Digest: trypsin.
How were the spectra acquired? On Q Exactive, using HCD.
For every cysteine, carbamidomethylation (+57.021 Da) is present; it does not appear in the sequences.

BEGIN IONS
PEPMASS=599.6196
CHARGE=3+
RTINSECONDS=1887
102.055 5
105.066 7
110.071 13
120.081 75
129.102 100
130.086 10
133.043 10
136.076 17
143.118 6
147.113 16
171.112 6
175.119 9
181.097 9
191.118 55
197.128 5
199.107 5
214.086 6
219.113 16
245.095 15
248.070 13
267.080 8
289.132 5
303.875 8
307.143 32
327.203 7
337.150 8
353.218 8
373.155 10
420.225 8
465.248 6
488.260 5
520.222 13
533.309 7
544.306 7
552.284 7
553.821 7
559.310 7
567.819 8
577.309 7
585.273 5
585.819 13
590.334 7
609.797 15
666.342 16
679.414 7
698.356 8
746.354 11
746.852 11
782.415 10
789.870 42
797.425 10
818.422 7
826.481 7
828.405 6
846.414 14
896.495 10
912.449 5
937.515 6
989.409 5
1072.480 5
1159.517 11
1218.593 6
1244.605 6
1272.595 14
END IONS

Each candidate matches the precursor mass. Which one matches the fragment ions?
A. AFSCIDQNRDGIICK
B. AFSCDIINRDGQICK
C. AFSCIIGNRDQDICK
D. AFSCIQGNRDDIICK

A. Matched b and y ions per candidate: 13 for A, 8 for B, 9 for C and 10 for D.

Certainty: 99%
Assigned peaks: 147.113 y1, 307.143 y2, 420.225 y3, 533.309 y4, 590.334 y5, 488.260 y8++, 552.284 y9++, 1218.593 y10, 609.797 y10++, 666.342 y11++, 746.354 y12++, 789.870 y13++, 219.113 b2, 129.102 y1-H2O, 130.086 y1-NH3, 289.132 y2-H2O, 191.118 a2, 120.081 immonium F, 133.043 immonium C(cam), 746.852 y12++ isotope